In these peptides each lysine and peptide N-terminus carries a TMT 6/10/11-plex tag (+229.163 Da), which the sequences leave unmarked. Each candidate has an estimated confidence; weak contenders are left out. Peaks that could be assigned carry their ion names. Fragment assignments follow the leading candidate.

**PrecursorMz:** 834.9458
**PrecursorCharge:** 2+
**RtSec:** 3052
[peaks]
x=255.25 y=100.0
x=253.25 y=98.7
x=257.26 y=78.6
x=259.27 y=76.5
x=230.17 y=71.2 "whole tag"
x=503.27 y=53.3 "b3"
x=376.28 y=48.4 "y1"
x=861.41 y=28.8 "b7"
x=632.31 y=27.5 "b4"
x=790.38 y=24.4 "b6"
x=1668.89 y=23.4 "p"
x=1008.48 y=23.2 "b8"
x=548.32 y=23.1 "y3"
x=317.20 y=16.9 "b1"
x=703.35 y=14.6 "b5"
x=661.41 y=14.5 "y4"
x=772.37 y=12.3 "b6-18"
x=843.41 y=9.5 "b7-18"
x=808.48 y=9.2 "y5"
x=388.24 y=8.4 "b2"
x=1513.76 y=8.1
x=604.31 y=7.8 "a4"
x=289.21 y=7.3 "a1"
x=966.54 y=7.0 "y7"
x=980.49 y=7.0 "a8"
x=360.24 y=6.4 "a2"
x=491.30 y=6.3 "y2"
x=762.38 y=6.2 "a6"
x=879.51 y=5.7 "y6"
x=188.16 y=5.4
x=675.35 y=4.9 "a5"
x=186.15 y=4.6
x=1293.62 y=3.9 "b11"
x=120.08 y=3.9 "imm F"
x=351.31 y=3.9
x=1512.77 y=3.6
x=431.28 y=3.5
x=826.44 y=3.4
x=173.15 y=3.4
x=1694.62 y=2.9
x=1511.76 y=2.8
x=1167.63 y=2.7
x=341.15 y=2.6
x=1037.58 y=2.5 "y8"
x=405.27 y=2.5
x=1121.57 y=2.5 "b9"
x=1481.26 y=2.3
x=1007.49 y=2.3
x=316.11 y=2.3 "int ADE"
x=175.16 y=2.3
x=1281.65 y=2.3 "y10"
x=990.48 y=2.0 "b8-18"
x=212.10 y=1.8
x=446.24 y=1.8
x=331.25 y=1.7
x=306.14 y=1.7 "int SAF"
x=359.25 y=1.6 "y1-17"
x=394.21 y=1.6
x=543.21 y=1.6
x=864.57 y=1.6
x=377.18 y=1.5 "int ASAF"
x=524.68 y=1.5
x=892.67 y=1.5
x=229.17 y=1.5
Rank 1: SADEASAFIGDK - 99%
PTMs: only the fixed ones; Calculated monoisotopic mass: 1667.8772 Da; Precursor error: -0.1 ppm; Bond coverage: 11 of 11; Species: Pisum sativum; Order not fixed by the main ion series: none

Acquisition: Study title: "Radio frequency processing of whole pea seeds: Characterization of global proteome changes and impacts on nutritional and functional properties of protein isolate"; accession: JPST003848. The analysed material came from Lathyrus oleraceus subsp. oleraceus. Sample conditions: material: seed protein isolate. Cleavage enzyme: trypsin. The mass spectrometer used for acquisition was Q Exactive.